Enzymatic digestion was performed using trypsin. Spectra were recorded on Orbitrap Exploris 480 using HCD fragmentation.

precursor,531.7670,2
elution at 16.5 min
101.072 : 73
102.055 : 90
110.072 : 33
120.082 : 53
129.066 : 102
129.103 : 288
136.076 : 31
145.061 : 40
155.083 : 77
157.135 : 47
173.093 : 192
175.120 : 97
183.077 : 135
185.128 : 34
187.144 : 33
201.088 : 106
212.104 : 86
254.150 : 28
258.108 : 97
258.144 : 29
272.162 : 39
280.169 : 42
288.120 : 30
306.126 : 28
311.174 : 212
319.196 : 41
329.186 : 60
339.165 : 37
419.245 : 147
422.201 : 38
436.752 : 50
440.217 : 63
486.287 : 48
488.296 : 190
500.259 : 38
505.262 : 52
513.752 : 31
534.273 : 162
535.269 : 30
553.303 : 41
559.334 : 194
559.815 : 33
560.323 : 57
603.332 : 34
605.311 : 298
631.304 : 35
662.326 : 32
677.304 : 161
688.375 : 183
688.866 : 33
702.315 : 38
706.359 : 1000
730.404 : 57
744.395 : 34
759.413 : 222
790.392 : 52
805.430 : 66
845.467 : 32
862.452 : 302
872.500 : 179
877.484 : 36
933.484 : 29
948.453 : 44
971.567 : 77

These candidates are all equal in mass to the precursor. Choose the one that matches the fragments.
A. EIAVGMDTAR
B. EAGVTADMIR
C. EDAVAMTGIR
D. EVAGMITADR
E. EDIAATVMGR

Candidate B. A count of matched b and y ions gives 2 for A, 10 for B, 2 for C, 3 for D and 2 for E.

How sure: 99%
Labelled peaks:
706.36 → y6
862.45 → y8
605.31 → y5
173.09 → a2
534.27 → y4
419.25 → y3
183.08 → b2-H2O
201.09 → b2
175.12 → y1
258.11 → b3
102.06 → a1
805.43 → y7
440.22 → b5-H2O
329.19 → internal AGVT
272.16 → internal VTA
339.17 → b4-H2O
288.12 → internal TAD
258.14 → internal GVT
933.48 → y9
254.15 → internal VTA-H2O
Probable co-eluting peptide: AGSGNSFVLAEAGAGRK, 3+, precursor 531.28. Ions: b2 129.07, y5 488.30, y6 559.33, y7 688.38, y8 759.41, y9 872.50, y10 971.57